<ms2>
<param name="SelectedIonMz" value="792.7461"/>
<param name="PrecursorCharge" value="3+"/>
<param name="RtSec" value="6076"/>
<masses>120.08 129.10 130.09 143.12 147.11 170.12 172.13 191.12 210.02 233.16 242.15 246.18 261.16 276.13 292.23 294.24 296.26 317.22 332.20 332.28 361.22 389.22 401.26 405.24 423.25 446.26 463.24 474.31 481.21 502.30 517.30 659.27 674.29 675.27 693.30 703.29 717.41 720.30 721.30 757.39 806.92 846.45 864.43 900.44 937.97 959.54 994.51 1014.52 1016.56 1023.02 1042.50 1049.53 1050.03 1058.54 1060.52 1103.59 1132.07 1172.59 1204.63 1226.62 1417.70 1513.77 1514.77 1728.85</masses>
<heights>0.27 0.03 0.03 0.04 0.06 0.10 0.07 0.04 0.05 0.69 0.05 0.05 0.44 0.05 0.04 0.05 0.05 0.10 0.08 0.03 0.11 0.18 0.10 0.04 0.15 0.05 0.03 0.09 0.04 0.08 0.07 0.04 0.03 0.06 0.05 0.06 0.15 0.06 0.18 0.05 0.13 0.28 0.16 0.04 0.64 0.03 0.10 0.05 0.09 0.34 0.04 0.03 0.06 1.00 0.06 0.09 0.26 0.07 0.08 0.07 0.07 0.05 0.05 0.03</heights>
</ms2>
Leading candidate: no confident match
Observed mass: 2375.216 Da

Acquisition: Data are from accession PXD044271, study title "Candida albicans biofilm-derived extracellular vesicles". Sample: Candida albicans. Sample conditions: strain: SC5314; material: biofilm-derived extracellular vesicles; medium: RPMI 1640 with HEPES; time: 48 h biofilm growth. Cleaved with trypsin. Which instrument? Q Exactive HF.